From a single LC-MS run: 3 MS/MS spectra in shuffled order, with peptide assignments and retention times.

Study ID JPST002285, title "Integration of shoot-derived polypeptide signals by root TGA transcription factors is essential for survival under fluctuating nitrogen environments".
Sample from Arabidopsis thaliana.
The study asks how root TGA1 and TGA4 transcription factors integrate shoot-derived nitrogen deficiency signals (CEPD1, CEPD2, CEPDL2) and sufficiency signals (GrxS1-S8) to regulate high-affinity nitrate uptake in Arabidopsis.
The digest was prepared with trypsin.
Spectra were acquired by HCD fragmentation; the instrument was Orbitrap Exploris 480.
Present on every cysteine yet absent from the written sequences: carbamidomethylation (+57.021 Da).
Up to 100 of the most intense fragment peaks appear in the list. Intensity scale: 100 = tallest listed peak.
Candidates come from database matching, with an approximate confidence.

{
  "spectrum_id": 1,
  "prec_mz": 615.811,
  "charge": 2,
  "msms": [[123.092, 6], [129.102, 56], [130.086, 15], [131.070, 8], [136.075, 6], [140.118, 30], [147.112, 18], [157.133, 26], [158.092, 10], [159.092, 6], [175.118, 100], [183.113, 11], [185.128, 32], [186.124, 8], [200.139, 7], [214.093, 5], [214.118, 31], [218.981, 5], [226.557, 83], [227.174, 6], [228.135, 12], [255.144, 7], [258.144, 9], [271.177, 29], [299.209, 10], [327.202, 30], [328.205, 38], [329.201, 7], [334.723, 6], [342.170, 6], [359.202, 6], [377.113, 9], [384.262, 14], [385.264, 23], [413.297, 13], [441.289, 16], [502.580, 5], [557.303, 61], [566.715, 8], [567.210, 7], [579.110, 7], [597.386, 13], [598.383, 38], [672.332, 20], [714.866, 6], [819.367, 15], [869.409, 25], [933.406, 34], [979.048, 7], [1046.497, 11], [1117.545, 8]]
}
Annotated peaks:
175.118  y1
359.202  y3
557.303  y5
672.332  y6
819.367  y7
933.406  y8
1046.497  y9
1117.545  y10
185.128  b2
158.092  y1-NH3
255.144  y2-NH3
869.409  y8-CH4SO
157.133  a2
377.113  internal NM(ox)D
Peptide call: IAINM(ox)DPTSPR
Confidence: high, 99%
RT (min): 29.8

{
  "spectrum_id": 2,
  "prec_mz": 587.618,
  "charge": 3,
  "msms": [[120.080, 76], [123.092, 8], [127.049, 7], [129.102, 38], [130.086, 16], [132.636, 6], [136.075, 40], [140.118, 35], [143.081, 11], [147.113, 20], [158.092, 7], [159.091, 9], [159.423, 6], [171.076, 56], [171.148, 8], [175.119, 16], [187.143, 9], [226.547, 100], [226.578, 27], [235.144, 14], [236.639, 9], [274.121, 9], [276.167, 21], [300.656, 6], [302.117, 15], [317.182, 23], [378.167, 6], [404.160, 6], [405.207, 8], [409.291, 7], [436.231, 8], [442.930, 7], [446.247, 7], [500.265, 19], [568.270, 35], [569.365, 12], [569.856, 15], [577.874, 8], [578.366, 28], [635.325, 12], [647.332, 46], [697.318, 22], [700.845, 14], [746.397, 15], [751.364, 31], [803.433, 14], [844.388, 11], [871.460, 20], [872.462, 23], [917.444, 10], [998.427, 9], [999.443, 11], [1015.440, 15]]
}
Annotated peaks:
175.119  y1
276.167  y2
405.207  y3
568.270  y4
697.318  y5
844.388  y6
1015.440  y8
500.265  b4
647.332  b5
746.397  b6
803.433  b7
158.092  y1-NH3
998.427  y8-NH3
120.080  immonium F
136.075  immonium Y
Peptide call: M(ox)RPVFVGNFEYETR
Confidence: high, 99%
RT (min): 47.4

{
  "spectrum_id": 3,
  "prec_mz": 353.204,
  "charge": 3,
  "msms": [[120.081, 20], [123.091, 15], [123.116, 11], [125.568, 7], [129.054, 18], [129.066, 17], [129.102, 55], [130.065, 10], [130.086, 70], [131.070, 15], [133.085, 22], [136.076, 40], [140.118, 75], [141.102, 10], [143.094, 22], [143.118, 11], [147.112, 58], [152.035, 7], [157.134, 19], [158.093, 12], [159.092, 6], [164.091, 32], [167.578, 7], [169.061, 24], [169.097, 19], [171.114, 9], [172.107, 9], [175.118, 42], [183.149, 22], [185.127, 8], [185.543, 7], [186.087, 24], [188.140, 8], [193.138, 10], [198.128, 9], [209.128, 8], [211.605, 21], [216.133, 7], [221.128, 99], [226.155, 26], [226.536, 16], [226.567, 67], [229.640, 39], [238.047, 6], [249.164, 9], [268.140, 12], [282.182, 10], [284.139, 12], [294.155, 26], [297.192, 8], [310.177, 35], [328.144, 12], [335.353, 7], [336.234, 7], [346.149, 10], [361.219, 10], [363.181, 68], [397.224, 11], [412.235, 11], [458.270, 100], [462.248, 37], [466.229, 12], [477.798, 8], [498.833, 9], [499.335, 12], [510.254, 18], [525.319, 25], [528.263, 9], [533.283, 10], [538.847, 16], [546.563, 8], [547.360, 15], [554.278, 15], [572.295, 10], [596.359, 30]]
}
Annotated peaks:
175.118  y1
363.181  y3
462.248  y4
533.283  y5
226.155  b2
412.235  b3
525.319  b4
596.359  b5
158.093  y1-NH3
209.128  b2-NH3
159.092  immonium W
Peptide call: KPWIAVGMR
Confidence: high, 99%
RT (min): 36.6